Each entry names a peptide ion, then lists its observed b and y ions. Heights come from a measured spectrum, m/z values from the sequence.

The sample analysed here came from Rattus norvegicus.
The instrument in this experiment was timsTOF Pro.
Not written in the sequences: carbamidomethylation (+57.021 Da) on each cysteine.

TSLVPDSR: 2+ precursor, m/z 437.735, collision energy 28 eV
262.151,73 [y(2)]
302.171,82 [b(3)]
377.178,79 [y(3)]
401.239,60 [b(4)]
474.231,100 [y(4)]
573.299,95 [y(5)]
686.383,10 [y(6)]
773.415,88 [y(7)]

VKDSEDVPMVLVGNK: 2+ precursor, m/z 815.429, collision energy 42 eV
318.177,6 [y(3)]
343.198,58 [b(3)]
417.246,36 [y(4)]
530.330,24 [y(5)]
559.272,38 [b(5)]
629.398,36 [y(6)]
674.299,100 [b(6)]
773.368,85 [b(7)]
857.491,99 [y(8)]
956.560,27 [y(9)]
1001.461,6 [b(9)]
1071.587,40 [y(10)]
1100.529,24 [b(10)]
1200.629,18 [y(11)]
1213.613,13 [b(11)]
1287.661,14 [y(12)]
1312.682,13 [b(12)]
1369.703,14 [b(13)]
1402.688,19 [y(13)]

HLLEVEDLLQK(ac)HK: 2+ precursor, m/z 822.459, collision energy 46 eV
251.150,62 [b(2)]
284.172,41 [y(2)]
364.234,96 [b(3)]
454.277,41 [y(3)]
493.277,100 [b(4)]
582.336,62 [y(4)]
592.345,54 [b(5)]
695.420,39 [y(5)]
721.388,47 [b(6)]
808.504,11 [y(6)]
836.415,43 [b(7)]
923.531,40 [y(7)]
949.499,50 [b(8)]
1052.573,49 [y(8)]
1062.583,35 [b(9)]
1151.642,36 [y(9)]
1280.684,31 [y(10)]
1393.769,46 [y(11)]

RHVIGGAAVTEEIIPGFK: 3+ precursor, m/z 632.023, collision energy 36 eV
294.167,28 [b(2)]
346.204,54 [b(7)^2+]
351.203,69 [y(3)]
381.722,16 [b(8)^2+]
393.236,25 [b(3)]
431.256,64 [b(9)^2+]
448.255,89 [y(4)]
481.780,54 [b(10)^2+]
506.320,28 [b(4)]
561.340,18 [y(5)]
563.341,45 [b(5)]
610.823,37 [b(12)^2+]
620.363,59 [b(6)]
674.424,34 [y(6)]
691.400,40 [b(7)]
762.437,100 [b(8)]
803.466,16 [y(7)]
861.505,61 [b(9)]
932.509,43 [y(8)]
962.553,37 [b(10)]
1033.556,69 [y(9)]
1132.625,12 [y(10)]
1220.638,25 [b(12)]

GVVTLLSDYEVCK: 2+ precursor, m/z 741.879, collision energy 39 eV
307.143,44 [y(2)]
357.213,23 [b(4)]
406.212,70 [y(3)]
583.381,33 [b(6)]
698.318,14 [y(5)]
785.440,23 [b(8)]
813.345,34 [y(6)]
900.377,34 [y(7)]
1013.461,100 [y(8)]
1126.545,31 [y(9)]
1227.593,28 [y(10)]

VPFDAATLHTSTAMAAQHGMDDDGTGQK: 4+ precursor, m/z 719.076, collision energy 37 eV
332.193,44 [y(3)]
344.197,25 [b(3)]
459.224,60 [b(4)]
476.748,33 [b(9)^2+]
490.262,53 [y(5)]
527.272,51 [b(10)^2+]
530.261,34 [b(5)]
570.788,37 [b(11)^2+]
580.735,100 [y(11)^2+]
601.298,17 [b(6)]
605.289,49 [y(6)]
621.312,22 [b(12)^2+]
644.765,53 [y(12)^2+]
656.830,38 [b(13)^2+]
680.283,66 [y(13)^2+]
702.346,19 [b(7)]
715.802,55 [y(14)^2+]
720.316,39 [y(7)]
722.350,29 [b(14)^2+]
781.322,46 [y(15)^2+]
793.388,34 [b(16)^2+]
816.841,21 [y(16)^2+]
835.343,50 [y(8)]
857.417,44 [b(17)^2+]
867.365,30 [y(17)^2+]
910.881,44 [y(18)^2+]
925.946,45 [b(18)^2+]
952.489,23 [b(9)]
954.457,18 [b(19)^2+]
961.404,76 [y(19)^2+]
966.383,73 [y(9)]
1023.405,70 [y(10)]
1029.934,35 [y(20)^2+]
1077.491,38 [b(21)^2+]
1086.476,22 [y(21)^2+]
1160.464,14 [y(11)]
1265.550,38 [y(25)^2+]
1288.522,25 [y(12)]
1430.596,14 [y(14)]

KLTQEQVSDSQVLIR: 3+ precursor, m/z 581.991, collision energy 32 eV
288.203,56 [y(2)]
401.287,100 [y(3)]
414.235,70 [b(7)^2+]
500.355,66 [y(4)]
558.780,95 [b(10)^2+]
572.820,78 [y(10)^2+]
600.335,41 [b(5)]
622.810,60 [b(11)^2+]
628.414,65 [y(5)]
715.446,14 [y(6)]
728.394,29 [b(6)]
785.428,21 [b(14)^2+]
827.462,41 [b(7)]
830.473,45 [y(7)]
914.494,41 [b(8)]
917.505,72 [y(8)]
1016.573,67 [y(9)]
1029.521,47 [b(9)]
1116.553,17 [b(10)]

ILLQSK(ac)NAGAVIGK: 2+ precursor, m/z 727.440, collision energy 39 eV
204.134,51 [y(2)]
227.175,51 [b(2)]
317.218,73 [y(3)]
340.259,45 [b(3)]
416.287,33 [y(4)]
468.318,32 [b(4)]
544.345,27 [y(6)]
555.350,37 [b(5)]
615.382,6 [y(7)]
725.456,28 [b(6)]
729.425,59 [y(8)]
839.499,70 [b(7)]
899.531,53 [y(9)]
910.536,11 [b(8)]
967.557,35 [b(9)]
986.563,100 [y(10)]
1038.594,34 [b(10)]
1114.621,44 [y(11)]
1227.706,32 [y(12)]